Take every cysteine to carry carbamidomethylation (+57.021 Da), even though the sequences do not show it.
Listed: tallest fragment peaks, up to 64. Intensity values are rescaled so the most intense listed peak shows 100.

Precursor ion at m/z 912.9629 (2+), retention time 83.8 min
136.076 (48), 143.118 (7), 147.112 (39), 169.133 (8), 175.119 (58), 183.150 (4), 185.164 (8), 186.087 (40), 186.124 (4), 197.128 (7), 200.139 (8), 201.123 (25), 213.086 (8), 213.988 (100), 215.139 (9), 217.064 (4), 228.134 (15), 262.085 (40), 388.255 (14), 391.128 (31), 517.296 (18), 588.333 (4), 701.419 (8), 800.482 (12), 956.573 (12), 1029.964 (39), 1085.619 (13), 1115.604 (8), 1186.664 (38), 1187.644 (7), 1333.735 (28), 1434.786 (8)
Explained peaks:
147.112 y1 +K
388.255 y4 +GLA
517.296 y5 +Q[Deamidated]
588.333 y6 +A
701.419 y7 +L
800.482 y8 +V
956.573 y10 +GV
1085.619 y11 +E
1186.664 y12 +T
200.139 y2-H2O
201.123 y2-NH3
136.076 imm Y
Sequences that fit: {"MNETYTEGVVLAQ[Deamidated]GLAK": "90%"}
Modifications: deamidation on Q13
Molecular formula: C79H129N19O28S
Explained intensity: 36%
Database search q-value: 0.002
Order not shown by the fragments: M1-Y5, G8-V9, G14-A16

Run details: Digestion: trypsin. Data acquired on Q Exactive.